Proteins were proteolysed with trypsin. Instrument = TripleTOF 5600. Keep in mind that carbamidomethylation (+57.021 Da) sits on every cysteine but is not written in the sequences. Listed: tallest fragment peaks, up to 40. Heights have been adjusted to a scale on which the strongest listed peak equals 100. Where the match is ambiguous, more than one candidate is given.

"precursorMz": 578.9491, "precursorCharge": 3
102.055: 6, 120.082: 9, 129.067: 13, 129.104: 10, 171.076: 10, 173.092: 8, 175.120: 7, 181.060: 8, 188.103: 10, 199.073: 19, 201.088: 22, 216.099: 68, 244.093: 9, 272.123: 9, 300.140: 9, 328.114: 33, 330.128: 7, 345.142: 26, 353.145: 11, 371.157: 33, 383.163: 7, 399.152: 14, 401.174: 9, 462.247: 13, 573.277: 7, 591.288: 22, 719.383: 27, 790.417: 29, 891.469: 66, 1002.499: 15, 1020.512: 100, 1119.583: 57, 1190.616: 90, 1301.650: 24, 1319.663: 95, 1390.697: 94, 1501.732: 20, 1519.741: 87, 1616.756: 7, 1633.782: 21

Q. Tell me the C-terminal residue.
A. R (arginine).

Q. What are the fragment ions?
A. {"E immonium": 102.06, "TA internal": 173.09, "y1": 175.12, "a2": 188.10, "b2-NH3": 199.07, "EA internal": 201.09, "b2": 216.10, "NE internal": 244.09, "AEA internal": 272.12, "b3-NH3": 328.11, "EAE internal": 330.13, "b3": 345.14, "b4-NH3": 399.15, "y3": 462.25, "p-NH3+++": 573.28, "y4": 591.29, "y5": 719.38, "y6": 790.42, "y7": 891.47, "y8-H2O": 1002.50, "y8": 1020.51, "y9": 1119.58, "y10": 1190.62, "y11-H2O": 1301.65, "y11": 1319.66, "y12": 1390.70, "y13-H2O": 1501.73, "y13": 1519.74, "y14-NH3": 1616.76, "y14": 1633.78}

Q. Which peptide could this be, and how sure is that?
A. TNEAEAVETAKEWTR, probability 99%

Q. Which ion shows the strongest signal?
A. m/z 1020.512, ion y8, the last 8 residues (ETAKEWTR), charge 1+.